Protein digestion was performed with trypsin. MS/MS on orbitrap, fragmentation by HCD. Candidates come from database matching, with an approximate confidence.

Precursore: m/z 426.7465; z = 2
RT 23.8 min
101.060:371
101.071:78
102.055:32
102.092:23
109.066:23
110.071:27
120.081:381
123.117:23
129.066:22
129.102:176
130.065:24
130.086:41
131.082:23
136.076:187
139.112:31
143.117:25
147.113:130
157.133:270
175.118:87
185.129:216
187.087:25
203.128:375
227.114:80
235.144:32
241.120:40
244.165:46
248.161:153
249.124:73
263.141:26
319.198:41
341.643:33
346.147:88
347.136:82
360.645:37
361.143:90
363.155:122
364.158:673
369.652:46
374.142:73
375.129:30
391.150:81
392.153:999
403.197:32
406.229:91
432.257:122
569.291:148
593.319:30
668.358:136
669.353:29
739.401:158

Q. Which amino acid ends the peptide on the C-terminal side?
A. Residue: lysine (K).

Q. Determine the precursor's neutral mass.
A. From (m/z − 1.00728) × 2 we get 851.478 Da.

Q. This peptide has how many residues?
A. Its length is 8 residues.

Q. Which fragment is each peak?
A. 157.133: a2; 185.129: b2; 136.076: immonium Y; 129.102: y1-H2O; 739.401: y7; 248.161: y2; 569.291: y5; 668.358: y6; 147.113: y1; 406.229: y4; 319.198: y3; 130.086: y1-NH3

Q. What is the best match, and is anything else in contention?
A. IAVYSATK - 99%

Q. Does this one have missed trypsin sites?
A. It has none.